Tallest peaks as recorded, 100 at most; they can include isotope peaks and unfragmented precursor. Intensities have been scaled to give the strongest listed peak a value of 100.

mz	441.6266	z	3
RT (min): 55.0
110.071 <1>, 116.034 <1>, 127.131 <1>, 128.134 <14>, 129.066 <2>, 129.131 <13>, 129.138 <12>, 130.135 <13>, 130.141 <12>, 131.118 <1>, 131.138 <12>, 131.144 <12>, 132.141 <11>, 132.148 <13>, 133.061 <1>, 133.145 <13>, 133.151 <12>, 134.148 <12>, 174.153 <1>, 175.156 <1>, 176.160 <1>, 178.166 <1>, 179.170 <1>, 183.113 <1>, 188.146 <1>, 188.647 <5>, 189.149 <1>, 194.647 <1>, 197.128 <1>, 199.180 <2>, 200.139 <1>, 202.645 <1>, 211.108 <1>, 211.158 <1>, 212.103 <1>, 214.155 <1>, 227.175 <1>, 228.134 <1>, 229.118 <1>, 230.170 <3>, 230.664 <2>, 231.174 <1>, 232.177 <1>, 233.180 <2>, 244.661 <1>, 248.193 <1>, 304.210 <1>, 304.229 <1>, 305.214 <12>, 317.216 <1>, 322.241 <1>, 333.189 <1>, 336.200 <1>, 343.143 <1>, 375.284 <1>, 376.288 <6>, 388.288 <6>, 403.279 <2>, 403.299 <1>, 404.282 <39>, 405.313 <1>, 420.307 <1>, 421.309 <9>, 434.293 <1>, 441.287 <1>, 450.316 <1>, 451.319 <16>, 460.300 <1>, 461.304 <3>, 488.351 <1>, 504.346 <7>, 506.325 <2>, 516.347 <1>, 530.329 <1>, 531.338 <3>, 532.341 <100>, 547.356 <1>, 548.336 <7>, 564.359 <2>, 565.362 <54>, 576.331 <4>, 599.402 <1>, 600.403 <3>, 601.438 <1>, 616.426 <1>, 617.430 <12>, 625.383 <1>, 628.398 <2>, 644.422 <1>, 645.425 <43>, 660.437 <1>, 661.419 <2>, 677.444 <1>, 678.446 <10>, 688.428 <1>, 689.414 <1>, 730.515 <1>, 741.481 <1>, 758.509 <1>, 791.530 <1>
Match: [+304.2071]-VLVAANK[+304.2071], probability 0.65; or [+304.2071]-GALVLNK[+304.2071], probability 0.10; or something else, probability 0.25
What each peak is, assuming the first: reporter ion = 127.131; reporter ion = 128.134; reporter ion = 129.131; reporter ion = 129.138; reporter ion = 130.135; reporter ion = 130.141; reporter ion = 131.138; reporter ion = 131.144; reporter ion = 132.141; reporter ion = 132.148; reporter ion = 133.145; reporter ion = 133.151; reporter ion = 134.148; intact tag = 305.214; a1 = 376.288; b1 = 404.282; y1-NH3 = 434.293; y1 = 451.319; y6^2 = 460.300; y2-H2O = 547.356; y2-NH3 = 548.336; y2 = 565.362; b3 = 616.426; a5 = 730.515; b5 = 758.509

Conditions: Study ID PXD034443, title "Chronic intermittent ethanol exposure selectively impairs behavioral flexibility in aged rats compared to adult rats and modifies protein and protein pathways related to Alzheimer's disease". Source organism: Rattus norvegicus. Sample conditions: material: hippocampus; time: aged (70 weeks old at start); tmt mix: ethanol gavage and water gavage rats; fraction: 18. The protease used was trypsin. MS instrument: Q Exactive HF.